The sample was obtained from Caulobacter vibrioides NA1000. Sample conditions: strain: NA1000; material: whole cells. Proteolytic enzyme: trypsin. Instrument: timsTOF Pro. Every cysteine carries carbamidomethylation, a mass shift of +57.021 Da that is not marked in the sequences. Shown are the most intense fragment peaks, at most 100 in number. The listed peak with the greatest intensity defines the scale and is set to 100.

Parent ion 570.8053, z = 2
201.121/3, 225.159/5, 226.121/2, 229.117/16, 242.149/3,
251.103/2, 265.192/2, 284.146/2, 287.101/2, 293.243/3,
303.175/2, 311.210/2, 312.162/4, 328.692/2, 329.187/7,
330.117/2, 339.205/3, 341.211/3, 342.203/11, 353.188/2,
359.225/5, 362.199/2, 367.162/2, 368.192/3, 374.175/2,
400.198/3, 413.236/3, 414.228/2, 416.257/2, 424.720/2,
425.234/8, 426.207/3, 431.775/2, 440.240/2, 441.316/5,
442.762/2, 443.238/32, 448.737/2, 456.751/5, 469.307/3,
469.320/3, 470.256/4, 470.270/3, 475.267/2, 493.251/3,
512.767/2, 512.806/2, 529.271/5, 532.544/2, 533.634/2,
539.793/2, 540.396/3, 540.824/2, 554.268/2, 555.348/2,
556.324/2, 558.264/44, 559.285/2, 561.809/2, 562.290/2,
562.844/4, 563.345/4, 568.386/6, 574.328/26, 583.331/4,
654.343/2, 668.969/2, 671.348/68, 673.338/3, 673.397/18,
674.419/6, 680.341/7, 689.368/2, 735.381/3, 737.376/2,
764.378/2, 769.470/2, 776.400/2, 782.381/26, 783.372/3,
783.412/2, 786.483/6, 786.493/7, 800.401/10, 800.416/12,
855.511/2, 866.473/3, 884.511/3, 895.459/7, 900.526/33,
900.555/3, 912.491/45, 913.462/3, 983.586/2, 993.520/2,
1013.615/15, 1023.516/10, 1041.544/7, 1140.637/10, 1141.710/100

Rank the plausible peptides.
VELQIDNGPR
Confidence in the match: 99%
Other contenders: none

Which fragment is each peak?
329.187 (y3), 443.238 (y4), 558.264 (y5), 671.348 (y6), 912.491 (y8), 456.751 (y8++), 1041.544 (y9), 229.117 (b2), 342.203 (b3), 470.256 (b4), 312.162 (y3-NH3), 426.207 (y4-NH3), 782.381 (y7-NH3), 895.459 (y8-NH3), 1023.516 (y9-H2O), 201.121 (a2), 561.809 (p-H2O++), 562.290 (p-NH3++), 242.149 (int(LQ)), 287.101 (int(DNG))
Likely co-fragmented peptide: KLNLVAQSIR/2 at m/z 571.36, with 568.386 (b5), 574.328 (y5), 673.397 (y6), 786.483 (y7), 900.526 (y8), 1013.615 (y9)